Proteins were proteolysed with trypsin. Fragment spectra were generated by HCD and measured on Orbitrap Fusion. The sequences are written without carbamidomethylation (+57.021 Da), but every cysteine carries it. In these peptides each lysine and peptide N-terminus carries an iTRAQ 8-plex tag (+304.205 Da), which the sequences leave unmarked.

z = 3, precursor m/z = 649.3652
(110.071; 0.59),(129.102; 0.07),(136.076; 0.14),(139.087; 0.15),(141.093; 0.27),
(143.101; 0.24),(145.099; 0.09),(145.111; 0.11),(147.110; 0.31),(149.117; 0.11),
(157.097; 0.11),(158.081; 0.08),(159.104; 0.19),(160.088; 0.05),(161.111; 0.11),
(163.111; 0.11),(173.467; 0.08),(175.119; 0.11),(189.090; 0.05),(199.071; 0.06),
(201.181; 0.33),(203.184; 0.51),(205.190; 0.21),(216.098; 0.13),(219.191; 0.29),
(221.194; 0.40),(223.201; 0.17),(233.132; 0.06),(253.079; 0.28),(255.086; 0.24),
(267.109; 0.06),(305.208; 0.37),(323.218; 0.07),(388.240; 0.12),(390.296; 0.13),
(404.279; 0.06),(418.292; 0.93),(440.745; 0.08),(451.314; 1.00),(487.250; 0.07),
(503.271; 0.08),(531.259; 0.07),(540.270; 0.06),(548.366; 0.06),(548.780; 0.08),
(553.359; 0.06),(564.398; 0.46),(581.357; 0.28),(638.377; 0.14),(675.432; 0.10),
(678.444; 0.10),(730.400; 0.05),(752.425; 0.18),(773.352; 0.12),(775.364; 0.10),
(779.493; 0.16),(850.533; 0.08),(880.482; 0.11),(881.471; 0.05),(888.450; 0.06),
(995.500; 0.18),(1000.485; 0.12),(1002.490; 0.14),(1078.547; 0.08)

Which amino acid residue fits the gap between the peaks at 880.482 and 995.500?
The separation is 115.018, consistent with aspartate (D) at residue mass 115.027.

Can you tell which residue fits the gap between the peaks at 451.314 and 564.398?
It works out to 113.084, which fits leucine or isoleucine (L/I) (residue mass 113.084).

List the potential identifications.
IYGNQDTASQLK
Conf.: very high

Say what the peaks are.
136.076	imm(Y)
390.296	a1
418.292	b1
451.314	y1
553.359	a2
564.398	y2
581.357	b2
638.377	b3
675.432	y3-NH3
752.425	b4
779.493	y4
850.533	y5
880.482	b5
995.500	b6
1078.547	b7-H2O

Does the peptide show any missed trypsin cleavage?
No, none.

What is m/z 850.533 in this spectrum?
m/z: 850.533 | Ion: y5 | Description: the last 5 residues (ASQLK), charge 1+

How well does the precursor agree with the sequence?
From the calculated m/z, 649.3649, an error of +0.4 ppm follows.

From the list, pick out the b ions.
b1, b2, b3, b4, b5 and b6.